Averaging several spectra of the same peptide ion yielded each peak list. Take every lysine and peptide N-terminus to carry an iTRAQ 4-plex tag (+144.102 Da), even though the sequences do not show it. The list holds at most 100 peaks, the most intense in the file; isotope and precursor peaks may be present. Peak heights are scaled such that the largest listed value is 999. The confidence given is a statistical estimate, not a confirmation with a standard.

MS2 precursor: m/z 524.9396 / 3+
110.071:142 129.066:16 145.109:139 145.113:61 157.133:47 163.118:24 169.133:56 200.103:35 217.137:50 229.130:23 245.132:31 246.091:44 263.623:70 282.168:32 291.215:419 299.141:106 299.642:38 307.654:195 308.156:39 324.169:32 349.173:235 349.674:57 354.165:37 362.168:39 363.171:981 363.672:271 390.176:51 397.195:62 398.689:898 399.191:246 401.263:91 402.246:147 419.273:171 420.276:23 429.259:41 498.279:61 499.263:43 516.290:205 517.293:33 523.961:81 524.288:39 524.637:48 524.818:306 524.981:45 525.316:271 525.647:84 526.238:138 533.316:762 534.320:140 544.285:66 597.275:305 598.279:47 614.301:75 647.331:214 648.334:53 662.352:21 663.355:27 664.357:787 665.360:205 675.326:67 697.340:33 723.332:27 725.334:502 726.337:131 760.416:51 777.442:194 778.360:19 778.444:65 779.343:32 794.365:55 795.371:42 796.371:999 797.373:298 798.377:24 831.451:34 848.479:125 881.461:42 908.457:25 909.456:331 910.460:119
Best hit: HDEAQALMNQK [99%]
Modified residues: only the fixed ones | Formula: C60[13C]6H109N19[15N]2O21S | Calculated monoisotopic mass: 1571.7970 Da | Intensity explained: 81% | Bond coverage: 10 of 10
Matched peaks:
796.37 b6
363.17 b5++
398.69 b6++
664.36 y4
533.32 y3
725.33 b5
291.22 y1
909.46 b7
597.28 b4
797.37 b6 M+1
363.67 b5++ M+1
399.19 b6++ M+1
647.33 y4-NH3
516.29 y3-NH3
665.36 y4 M+1
777.44 y5
419.27 y2
402.25 y2-NH3
110.07 Imm-H
534.32 y3 M+1
145.11 tag ion
726.34 b5 M+1
848.48 y6
910.46 b7 M+1
299.14 b4++
401.26 y2-H2O
263.62 b3++
778.44 y5 M+1
397.20 b2
648.33 y4-NH3 M+1
760.42 y5-NH3
390.18 b6-NH3++
217.14 internal LM-CO
598.28 b4 M+1
246.09 internal MN
881.46 a7
299.64 b4++ M+1
354.17 b5-H2O++
200.10 internal AQ
831.45 y6-NH3
697.34 a5
517.29 y3-NH3 M+1
282.17 b1
324.17 y4-NH3++
779.34 b6-NH3
245.13 internal LM
798.38 b6 M+2
420.28 y2 M+1
778.36 b6-H2O

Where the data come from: Sampled organism(s): Plasmodium falciparum. These are HCD spectra.